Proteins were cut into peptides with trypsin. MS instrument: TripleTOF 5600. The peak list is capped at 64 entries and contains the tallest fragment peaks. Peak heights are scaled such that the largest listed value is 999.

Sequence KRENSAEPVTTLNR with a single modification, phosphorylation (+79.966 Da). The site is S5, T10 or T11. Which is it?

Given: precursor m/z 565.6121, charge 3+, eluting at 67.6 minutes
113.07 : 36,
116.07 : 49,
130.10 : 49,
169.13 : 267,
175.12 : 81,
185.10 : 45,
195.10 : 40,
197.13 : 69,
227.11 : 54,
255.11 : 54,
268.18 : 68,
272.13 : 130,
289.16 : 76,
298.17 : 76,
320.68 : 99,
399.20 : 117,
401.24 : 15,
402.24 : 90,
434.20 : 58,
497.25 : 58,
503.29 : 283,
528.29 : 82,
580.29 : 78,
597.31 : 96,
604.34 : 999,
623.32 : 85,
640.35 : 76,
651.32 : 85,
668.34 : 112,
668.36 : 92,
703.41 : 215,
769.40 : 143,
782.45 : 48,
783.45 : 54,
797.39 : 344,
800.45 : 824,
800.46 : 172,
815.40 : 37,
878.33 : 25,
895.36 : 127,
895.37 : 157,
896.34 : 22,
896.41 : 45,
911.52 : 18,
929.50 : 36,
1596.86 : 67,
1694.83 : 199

Looking at y5 at 604.34, y6 at 703.41 and y7 at 800.46, the match is with S5, not with T10. S5, not T11, is consistent with y4 at 503.29, y5 at 604.34 and y6 at 703.41. The site is S5, that is, KRENS[Phospho]AEPVTTLNR.

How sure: very high
Assigned peaks: int(PV-CO) 169.13, y1 175.12, int(PV) 197.13, b2-NH3 268.18, y2-NH3 272.13, y2 289.16, b7-H3PO4(2+) 399.20, y3 402.24, y4 503.29, b4 528.29, b5-H3PO4 597.31, y5 604.34, b6-H3PO4 668.34, y6 703.41, y7-H2O 782.45, b7-H3PO4 797.39, y7 800.46, b7 895.36, y8 929.50